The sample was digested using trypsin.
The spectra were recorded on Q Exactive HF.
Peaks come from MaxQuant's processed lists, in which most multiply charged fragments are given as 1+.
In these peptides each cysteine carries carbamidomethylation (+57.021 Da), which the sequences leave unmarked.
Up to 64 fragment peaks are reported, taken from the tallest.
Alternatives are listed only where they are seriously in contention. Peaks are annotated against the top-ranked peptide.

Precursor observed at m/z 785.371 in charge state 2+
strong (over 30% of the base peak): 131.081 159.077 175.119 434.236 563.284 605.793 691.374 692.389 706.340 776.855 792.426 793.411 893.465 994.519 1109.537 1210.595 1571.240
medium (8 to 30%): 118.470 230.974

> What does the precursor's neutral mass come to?
That works out to 1568.727 Da: (m/z − 1.00728) × 2.

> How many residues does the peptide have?
The peptide has 15 residues.

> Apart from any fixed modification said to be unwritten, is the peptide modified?
Nope.

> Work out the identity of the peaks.
y1+ 175.119; y4+ 434.236; y5+ 563.284; y6+ 691.374; y7+ 792.426; y8+ 893.465; y9+ 994.519; y10+ 1109.537; y11+ 1210.595; y11++ 605.793; y13++ 706.340; b2+ 159.077; a2+ 131.081; precursor-NH3++ 776.855

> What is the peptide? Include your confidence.
SASNTDTTTKEATSR (prob. 0.99)

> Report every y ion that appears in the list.
y1, y4, y5, y6, y7, y8, y9, y10, y11 and y13.